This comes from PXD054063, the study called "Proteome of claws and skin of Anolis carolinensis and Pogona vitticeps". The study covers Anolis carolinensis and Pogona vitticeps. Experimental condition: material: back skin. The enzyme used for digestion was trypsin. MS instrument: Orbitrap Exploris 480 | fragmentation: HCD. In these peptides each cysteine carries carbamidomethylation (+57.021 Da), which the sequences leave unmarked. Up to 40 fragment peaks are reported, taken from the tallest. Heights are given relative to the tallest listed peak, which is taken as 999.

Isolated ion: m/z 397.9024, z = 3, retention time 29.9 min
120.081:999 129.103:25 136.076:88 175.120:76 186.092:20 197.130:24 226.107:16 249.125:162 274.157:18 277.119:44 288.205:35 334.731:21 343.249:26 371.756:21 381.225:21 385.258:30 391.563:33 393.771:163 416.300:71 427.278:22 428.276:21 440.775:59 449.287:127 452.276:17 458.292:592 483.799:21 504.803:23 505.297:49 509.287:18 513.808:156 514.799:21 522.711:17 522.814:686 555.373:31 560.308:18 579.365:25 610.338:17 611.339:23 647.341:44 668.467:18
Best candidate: FEETLKRLR [99%]
Modifications: none; Chemical formula: C53H90N16O15; Error: +6.9 ppm; Explained intensity: 82%; Cleavages seen: 6 of 8; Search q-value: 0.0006; Protein: Creatine kinase M-type (CKM, A0A6J0T6F6); Taxon: Pogona vitticeps; Measured neutral mass: 1190.685 Da
Explained peaks:
- 175.120: y1
- 288.205: y2
- 343.249: y5²⁺
- 393.771: y6²⁺
- 458.292: y7²⁺
- 522.814: y8²⁺
- 277.119: b2
- 509.287: b8²⁺
- 427.278: y3-NH3
- 555.373: y4-NH3
- 334.731: y5-NH3²⁺
- 385.258: y6-NH3²⁺
- 449.287: y7-H2O²⁺
- 513.808: y8-H2O²⁺
- 249.125: a2
- 120.081: imm. F